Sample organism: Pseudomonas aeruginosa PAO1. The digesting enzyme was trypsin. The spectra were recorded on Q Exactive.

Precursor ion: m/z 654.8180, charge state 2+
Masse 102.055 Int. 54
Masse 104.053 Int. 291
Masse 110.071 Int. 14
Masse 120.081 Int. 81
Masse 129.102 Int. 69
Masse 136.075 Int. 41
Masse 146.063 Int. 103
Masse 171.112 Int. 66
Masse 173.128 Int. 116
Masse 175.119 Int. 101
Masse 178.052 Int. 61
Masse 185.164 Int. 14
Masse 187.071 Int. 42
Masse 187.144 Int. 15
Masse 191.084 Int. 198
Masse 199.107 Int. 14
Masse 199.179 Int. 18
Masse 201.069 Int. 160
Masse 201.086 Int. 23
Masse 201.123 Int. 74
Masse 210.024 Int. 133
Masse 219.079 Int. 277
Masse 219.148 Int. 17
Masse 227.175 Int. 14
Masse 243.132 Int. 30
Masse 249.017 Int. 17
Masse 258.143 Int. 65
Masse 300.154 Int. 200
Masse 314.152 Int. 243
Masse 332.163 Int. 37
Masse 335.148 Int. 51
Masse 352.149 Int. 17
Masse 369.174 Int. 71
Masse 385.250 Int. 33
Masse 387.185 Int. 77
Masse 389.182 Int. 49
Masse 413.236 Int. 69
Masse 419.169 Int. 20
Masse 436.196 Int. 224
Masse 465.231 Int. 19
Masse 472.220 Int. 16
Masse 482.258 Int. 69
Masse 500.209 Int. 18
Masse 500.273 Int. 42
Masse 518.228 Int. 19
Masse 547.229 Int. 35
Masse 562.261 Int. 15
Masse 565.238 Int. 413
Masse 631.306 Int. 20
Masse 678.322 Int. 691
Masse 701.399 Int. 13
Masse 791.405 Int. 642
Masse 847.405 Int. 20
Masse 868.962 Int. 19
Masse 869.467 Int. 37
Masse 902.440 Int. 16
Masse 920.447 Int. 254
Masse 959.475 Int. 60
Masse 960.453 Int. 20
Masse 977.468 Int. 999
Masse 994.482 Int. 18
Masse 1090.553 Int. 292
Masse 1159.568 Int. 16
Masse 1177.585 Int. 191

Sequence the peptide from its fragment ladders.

The precursor appears at m/z 654.8180 with charge 2+; its neutral mass is 1307.621 Da.

Beginning at water plus a proton (19.018), read the y ions from the C-terminus:
y1 175.119: +156.101 = R
y2 335.148: +160.029 = C(+57.02)
y3 436.196: +101.048 = T
y4 565.238: +129.042 = E
y5 678.322: +113.084 = L/I
y6 791.405: +113.083 = L/I
y7 920.447: +129.042 = E
y8 977.468: +57.021 = G
y9 1090.553: +113.085 = L/I
y10 1177.585: +87.032 = S
Remainder from the last y ion to MH+: 131.04 = M

We read the b series from the N-terminus, starting from a proton (1.007):
b2 219.079: +218.072 = a gap that could be A + M(+15.99), or M + S
b3 332.163: +113.084 = L/I
b4 389.182: +57.019 = G
b5 518.228: +129.046 = E
b6 631.306: +113.078 = L/I

MSLGELLETC[Carbamidomethyl]R, calculated mass 1307.621 Da, is the peptide that was matched. The ladders do not distinguish L from I.

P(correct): 0.99
Peak annotations: 102.055 [immonium E], 104.053 [immonium M], 171.112 [internal LG], 173.128 [internal SL-CO], 175.119 [y1+], 187.071 [internal GE], 191.084 [a2+], 199.179 [internal LL-CO], 201.069 [b2-H2O+], 201.123 [internal SL], 219.079 [b2+], 227.175 [internal LL], 243.132 [internal EL], 258.143 [internal SLG], 300.154 [internal LGE], 314.152 [b3-H2O+], 332.163 [b3+], 335.148 [y2+], 387.185 [internal SLGE], 389.182 [b4+], 413.236 [internal LGEL], 419.169 [y3-NH3+], 436.196 [y3+], 518.228 [b5+], 547.229 [y4-H2O+], 565.238 [y4+], 631.306 [b6+], 678.322 [y5+], 791.405 [y6+], 902.440 [y7-H2O+], 920.447 [y7+], 977.468 [y8+], 1090.553 [y9+], 1159.568 [y10-H2O+], 1177.585 [y10+]